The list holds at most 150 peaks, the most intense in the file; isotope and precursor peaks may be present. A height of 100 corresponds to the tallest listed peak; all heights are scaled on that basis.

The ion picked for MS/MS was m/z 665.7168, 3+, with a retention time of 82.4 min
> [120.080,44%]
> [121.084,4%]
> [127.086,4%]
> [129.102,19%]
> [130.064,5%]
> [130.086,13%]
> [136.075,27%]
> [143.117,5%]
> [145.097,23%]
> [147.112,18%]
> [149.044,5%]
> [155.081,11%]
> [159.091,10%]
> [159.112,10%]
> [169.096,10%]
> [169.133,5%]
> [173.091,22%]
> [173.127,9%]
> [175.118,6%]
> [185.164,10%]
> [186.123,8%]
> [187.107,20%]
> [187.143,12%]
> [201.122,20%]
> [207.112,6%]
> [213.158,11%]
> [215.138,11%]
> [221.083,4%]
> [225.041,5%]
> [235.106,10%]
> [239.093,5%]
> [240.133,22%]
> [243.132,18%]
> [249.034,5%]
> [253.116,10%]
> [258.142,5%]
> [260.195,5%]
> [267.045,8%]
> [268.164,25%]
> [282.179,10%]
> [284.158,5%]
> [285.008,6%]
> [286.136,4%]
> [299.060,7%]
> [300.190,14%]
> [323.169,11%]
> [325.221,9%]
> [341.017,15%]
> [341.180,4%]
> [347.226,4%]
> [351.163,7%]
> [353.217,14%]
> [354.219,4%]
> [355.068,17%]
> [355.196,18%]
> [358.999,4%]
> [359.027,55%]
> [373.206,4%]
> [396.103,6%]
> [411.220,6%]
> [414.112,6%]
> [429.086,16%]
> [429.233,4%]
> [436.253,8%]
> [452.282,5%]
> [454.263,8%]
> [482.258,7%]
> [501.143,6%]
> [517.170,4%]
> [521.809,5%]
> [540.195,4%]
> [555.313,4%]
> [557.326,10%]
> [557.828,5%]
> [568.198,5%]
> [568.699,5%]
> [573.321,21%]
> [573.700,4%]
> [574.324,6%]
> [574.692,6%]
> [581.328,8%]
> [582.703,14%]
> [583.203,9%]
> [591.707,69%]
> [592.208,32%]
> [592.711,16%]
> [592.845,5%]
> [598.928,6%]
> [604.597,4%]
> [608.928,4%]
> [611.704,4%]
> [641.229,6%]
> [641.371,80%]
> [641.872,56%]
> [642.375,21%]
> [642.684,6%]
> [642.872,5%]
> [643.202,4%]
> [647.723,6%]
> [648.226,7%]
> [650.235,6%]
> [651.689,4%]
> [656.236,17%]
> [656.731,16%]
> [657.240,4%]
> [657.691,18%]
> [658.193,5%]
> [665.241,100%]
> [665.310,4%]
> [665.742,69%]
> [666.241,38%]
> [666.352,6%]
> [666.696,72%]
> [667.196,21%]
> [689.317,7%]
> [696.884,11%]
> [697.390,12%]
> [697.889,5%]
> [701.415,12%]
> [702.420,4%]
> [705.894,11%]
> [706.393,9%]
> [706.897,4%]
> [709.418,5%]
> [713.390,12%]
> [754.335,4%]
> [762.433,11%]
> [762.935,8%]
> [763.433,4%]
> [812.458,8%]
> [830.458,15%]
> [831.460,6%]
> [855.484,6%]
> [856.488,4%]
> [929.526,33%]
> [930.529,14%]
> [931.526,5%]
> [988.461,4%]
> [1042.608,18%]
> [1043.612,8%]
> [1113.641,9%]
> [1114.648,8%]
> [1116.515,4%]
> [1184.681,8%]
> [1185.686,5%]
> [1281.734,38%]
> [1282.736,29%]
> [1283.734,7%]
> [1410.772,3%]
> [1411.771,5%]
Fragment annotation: 147.112 -> y1 +K, 260.195 -> y2 +I, 347.226 -> y3 +S, 573.321 -> y5 +PE, 701.415 -> y6 +K, 830.458 -> y7 +E, 929.526 -> y8 +V, 1042.608 -> y9 +I, 521.809 -> y9^2, 1113.641 -> y10 +A, 557.326 -> y10^2, 1184.681 -> y11 +A, 592.845 -> y11^2, 1281.734 -> y12 +P, 641.371 -> y12^2, 1410.772 -> y13 +E, 705.894 -> y13^2, 762.433 -> y14^2 +L, 855.484 -> y16^2 +SV, 173.091 -> b2 +AT, 373.206 -> b4 +LS, 129.102 -> y1-H2O, 130.086 -> y1-NH3, 555.313 -> y5-H2O, 696.884 -> y13-H2O^2, 155.081 -> b2-H2O, 268.164 -> b3-H2O, 355.196 -> b4-H2O, 454.263 -> b5-H2O, 145.097 -> a2, 240.133 -> internal PAA, 282.179 -> internal LSV-H2O, 300.190 -> internal LSV, 353.217 -> internal PAAI, 411.220 -> internal LEPA, 429.233 -> internal SVLE, 452.282 -> internal PAAIV, 581.328 -> internal PAAIVE, 354.219 -> internal PAAI 13C, 557.828 -> y10^2 13C, 574.324 -> y5 13C, 641.872 -> y12^2 13C, 642.375 -> y12^2 13C2, 642.872 -> y12^2 13C3, 697.390 -> y13-H2O^2 13C, 697.889 -> y13-H2O^2 13C2, 702.420 -> y6 13C, 706.393 -> y13^2 13C, 706.897 -> y13^2 13C2, 762.935 -> y14^2 13C, 763.433 -> y14^2 13C2, 831.460 -> y7 13C, 930.529 -> y8 13C, 931.526 -> y8 13C2, 1043.612 -> y9 13C, 1114.648 -> y10 13C, 1185.686 -> y11 13C, 1282.736 -> y12 13C, 1283.734 -> y12 13C2, 1411.771 -> y13 13C
Peptide call: ATLSVLEPAAIVEKPESIK (prob. 0.99)
Chemical formula: C90H155N21O29 | Calculated mass: 1994.1300 Da | Error: -0.7 ppm | Bond coverage: 16 of 18 | Protein match: Titin (Ttn, A2ASS6) | Location: 8466-8484 | Taxon: Mus musculus | Termini: one end was not made by the enzyme | Order not fixed by the main ion series: A1-T2, P15-E16

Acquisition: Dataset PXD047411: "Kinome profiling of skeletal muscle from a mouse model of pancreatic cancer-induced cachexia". The sample under study is from Mus musculus. Sample details: strain: C57BL/6J; material: quadriceps muscle; extract: multiplexed kinase inhibitor bead enrichment. Protein digestion was performed with trypsin. Which instrument and fragmentation? Q Exactive HF and HCD.